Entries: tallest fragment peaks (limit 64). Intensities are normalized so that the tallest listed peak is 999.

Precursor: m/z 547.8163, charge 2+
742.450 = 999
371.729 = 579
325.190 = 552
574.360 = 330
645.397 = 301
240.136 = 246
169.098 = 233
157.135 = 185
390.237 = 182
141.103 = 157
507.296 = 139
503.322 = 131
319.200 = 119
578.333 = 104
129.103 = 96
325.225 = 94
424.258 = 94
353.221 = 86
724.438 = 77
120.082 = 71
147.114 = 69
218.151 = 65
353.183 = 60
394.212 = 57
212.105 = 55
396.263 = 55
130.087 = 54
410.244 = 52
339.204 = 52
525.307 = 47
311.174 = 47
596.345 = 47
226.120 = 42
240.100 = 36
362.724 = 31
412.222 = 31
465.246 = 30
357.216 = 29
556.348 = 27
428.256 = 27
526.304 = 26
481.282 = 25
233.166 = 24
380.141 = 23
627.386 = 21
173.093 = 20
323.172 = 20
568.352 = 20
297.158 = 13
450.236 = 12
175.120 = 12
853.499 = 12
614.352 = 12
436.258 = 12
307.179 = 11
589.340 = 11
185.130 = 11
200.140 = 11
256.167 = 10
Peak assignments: 147.114: y1, 218.151: y2, 319.200: y3, 390.237: y4, 503.322: y5, 574.360: y6, 645.397: y7, 742.450: y8, 371.729: y8 2+, 240.100: b3, 353.183: b4, 450.236: b5, 129.103: y1-H2O, 130.087: y1-NH3, 200.140: y2-H2O, 556.348: y6-H2O, 627.386: y7-H2O, 724.438: y8-H2O, 362.724: y8-H2O 2+, 212.105: a3, 325.190: a4, 141.103: internal PA-CO, 157.135: internal AI-CO, 169.098: internal PA, 173.093: internal AT, 185.130: internal AI, 240.136: internal PAA, 256.167: internal AAI, 339.204: internal GAIP, 353.221: internal AIPA, 357.216: internal AIAT, 424.258: internal PAAIA, 525.307: internal PAAIAT
Best hit: [Gln->pyro-Glu]-QGAIPAAIATAK (very high)
Formula: C49H83N13O15
Calculated monoisotopic mass: 1093.6132 Da
Precursor mass error: +4.5 ppm
Matched intensity: 83%
Backbone bonds with an ion: 9 of 11
From protein: UBX domain-containing protein 4 (UBXN4, Q92575)
Location: 5-16
Protein's organism: Homo sapiens
Observed mass: 1093.618 Da
Stretches of unproven order: Q1-A3

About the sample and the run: The biological source of the sample is Homo sapiens. How were the ions fragmented? By HCD.